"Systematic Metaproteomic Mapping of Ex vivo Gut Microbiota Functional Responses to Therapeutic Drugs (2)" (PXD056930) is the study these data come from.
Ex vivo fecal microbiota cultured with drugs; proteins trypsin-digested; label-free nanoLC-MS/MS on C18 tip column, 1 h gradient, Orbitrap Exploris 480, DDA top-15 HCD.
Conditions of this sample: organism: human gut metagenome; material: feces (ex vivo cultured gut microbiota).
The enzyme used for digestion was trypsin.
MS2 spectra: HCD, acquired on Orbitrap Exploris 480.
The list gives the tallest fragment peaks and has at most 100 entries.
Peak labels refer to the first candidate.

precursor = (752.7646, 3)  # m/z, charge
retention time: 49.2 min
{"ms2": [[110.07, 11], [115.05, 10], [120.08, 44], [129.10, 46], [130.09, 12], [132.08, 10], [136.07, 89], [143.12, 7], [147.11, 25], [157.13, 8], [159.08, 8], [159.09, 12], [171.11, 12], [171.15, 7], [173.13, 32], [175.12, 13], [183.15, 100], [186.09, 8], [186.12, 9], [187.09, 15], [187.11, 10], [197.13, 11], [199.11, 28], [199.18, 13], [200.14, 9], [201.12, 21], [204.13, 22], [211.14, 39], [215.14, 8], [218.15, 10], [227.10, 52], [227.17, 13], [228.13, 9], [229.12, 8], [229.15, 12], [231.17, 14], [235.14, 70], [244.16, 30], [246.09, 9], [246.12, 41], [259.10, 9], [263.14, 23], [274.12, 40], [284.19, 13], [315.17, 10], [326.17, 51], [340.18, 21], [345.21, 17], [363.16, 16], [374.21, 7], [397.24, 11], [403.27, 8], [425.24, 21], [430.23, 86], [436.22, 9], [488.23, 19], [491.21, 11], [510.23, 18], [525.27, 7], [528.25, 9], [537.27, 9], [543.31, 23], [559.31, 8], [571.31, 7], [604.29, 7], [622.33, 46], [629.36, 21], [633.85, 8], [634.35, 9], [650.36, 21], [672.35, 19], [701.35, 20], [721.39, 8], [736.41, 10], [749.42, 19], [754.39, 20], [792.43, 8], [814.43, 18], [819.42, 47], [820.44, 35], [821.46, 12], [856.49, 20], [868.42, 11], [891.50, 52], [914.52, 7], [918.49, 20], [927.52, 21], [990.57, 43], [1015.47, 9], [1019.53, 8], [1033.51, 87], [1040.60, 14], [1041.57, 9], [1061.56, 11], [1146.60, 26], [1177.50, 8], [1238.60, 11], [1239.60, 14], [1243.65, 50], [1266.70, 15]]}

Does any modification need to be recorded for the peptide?
No modifications to list.

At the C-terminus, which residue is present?
The residue is lysine (K).

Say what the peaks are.
y(1) +K	147.11
y(2) +P	244.16
y(3) +T	345.21
y(6) +ANV	629.36
y(8) +NI	856.49
y(9) +A	927.52
y(10) +L	1040.60
y(12) +PE	1266.70
y(12)^2	633.85
b(2) +VS	187.11
b(5) +VNH	537.27
b(6) +L	650.36
b(7) +V	749.42
b(9) +AA	891.50
b(10) +V	990.57
y(1)-H2O	129.10
y(1)-NH3	130.09
imm. H	110.07
y(12)^2 M+1	634.35

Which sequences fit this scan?
#1 VSVNHLVAAVPELANIANVTPK: 99%
Another precursor seems to contribute: VYPIDVFELPEGK, 2+, precursor 753.39. Ions: y(2) 204.13, b(2) 263.14, y(4) 430.23, y(5) 543.31, y(6) 672.35, y(7) 819.42, y(8) 918.49, y(9) 1033.51, y(10) 1146.60, y(11) 1243.65